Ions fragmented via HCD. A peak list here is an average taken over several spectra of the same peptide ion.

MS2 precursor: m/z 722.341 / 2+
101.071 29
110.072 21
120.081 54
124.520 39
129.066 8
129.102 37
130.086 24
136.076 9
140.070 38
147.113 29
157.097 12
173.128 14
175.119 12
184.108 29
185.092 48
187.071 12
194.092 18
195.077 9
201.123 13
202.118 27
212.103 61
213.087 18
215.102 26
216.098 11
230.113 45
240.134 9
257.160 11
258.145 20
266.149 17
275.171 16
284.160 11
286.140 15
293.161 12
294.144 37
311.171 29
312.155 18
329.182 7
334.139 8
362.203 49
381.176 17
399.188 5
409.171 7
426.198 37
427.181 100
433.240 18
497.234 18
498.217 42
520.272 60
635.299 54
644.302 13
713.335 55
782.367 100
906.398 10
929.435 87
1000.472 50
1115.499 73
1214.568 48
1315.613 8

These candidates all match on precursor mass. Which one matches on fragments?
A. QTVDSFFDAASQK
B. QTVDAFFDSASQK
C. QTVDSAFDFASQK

It's B: QTVDAFFDSASQK. Totals of matched b and y ions: 10 for A, 14 for B and 10 for C.

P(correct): 99%
What each peak is: {"a1": 101.071, "Imm-F": 120.081, "y1-H2O": 129.102, "y1-NH3": 130.086, "y1": 147.113, "int TV-CO": 173.128, "int DA": 187.071, "int TV": 201.123, "a2": 202.118, "b2-H2O": 212.103, "b2-NH3": 213.087, "int VD": 215.102, "int SQ": 216.098, "b2": 230.113, "y2-H2O": 257.160, "y2-NH3": 258.145, "y2": 275.171, "int VDA": 286.140, "b3-H2O": 311.171, "b3-NH3": 312.155, "b3": 329.182, "int DAF": 334.139, "y3": 362.203, "b4-H2O": 426.198, "b4-NH3": 427.181, "y4": 433.240, "b5-H2O": 497.234, "b5-NH3": 498.217, "y5": 520.272, "y6": 635.299, "b6-H2O": 644.302, "precursor-H2O^2+": 713.335, "y7": 782.367, "b8-H2O": 906.398, "y8": 929.435, "y9": 1000.472, "y10": 1115.499, "y11": 1214.568, "y12": 1315.613}